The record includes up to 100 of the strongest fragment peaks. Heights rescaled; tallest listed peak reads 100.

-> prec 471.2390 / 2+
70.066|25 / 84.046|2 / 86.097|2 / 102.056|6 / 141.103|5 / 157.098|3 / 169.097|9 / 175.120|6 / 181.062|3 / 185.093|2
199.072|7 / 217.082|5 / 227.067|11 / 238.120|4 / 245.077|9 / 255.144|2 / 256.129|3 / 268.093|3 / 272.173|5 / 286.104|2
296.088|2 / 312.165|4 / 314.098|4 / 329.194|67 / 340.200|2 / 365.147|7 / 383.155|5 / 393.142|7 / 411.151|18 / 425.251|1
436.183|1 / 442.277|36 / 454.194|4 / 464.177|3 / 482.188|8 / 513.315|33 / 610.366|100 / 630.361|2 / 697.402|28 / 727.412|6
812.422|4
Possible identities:
- EDSPAIGPR | 99%
PTMs: none
Calculated mass: 940.4614 Da
Share of listed intensity explained: 89%
Backbone bonds with an ion: 8 of 8
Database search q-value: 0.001
Protein match: Membrane-bound transcription factor site-2 protease (MBTPS2, O43462)
Location: 263-271
Protein's organism: Homo sapiens
Residues whose order the peaks leave open: none
Explained peaks: 70.066 -> immonium P, 84.046 -> immonium E-H2O, 86.097 -> immonium L/I, 102.056 -> a1, 141.103 -> int(PA-CO), 157.098 -> int(SP-CO), 169.097 -> int(PA), 175.120 -> y1, 185.093 -> int(SP), 217.082 -> a2, 227.067 -> b2-H2O, 238.120 -> int(SPA-H2O), 245.077 -> b2, 255.144 -> y2-NH3, 256.129 -> int(SPA), 272.173 -> y2, 312.165 -> y3-NH3, 314.098 -> b3-H2O, 329.194 -> y3, 340.200 -> y7-H2O^2, 411.151 -> b4-H2O, 425.251 -> y4-NH3, 442.277 -> y4, 482.188 -> b5-H2O, 513.315 -> y5, 610.366 -> y6, 697.402 -> y7, 812.422 -> y8

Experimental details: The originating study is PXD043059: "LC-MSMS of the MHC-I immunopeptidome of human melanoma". Sample from Homo sapiens. Experimental condition: extract: MHC class I immunoprecipitated peptides. A protease was not used on the sample before the peptides were measured. Instrument: orbitrap.